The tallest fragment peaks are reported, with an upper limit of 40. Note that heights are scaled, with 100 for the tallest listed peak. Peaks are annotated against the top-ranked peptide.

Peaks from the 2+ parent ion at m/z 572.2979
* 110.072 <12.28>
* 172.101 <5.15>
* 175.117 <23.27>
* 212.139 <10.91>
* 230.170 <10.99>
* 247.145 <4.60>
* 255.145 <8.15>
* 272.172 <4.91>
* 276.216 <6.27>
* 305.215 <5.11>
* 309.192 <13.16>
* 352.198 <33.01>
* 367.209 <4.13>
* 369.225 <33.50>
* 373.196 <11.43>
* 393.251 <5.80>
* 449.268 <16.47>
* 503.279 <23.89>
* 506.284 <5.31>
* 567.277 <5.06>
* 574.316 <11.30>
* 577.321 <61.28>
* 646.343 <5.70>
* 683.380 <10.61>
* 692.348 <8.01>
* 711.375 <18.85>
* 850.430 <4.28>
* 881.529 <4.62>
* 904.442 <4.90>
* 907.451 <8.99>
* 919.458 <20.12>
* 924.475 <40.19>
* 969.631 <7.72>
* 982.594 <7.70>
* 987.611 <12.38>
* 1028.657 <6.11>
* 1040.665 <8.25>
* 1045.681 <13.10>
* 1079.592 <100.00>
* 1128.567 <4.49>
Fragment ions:
175.117	y1 +R
272.172	y2 +P
369.225	y3 +P
506.284	y4 +H
577.321	y5 +A
692.348	y6 +D
567.277	b2 +(tmtpro)-M(ox)D
255.145	y2-NH3
352.198	y3-NH3
503.279	b2-CH4SO
574.316	b3-CH4SO
711.375	b4-CH4SO
110.072	imm(H)
305.215	tag ion
Peptide candidates:
1. (tmtpro)-M(ox)DAHPPR	very high, 99%
Modified residues: a TMTpro tag on the N-terminus and oxidation on M1
Elemental formula: C42[13C]7H79N13[15N]2O14S
Monoisotopic mass: 1142.5827 Da
Bonds covered: 6 of 6
Neutral mass: 1142.581 Da
Order not fixed by the main ion series: none

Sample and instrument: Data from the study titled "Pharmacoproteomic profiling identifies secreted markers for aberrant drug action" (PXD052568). Sample origin: Homo sapiens. Conditions of this sample: strain: HepaRG. Protease: trypsin.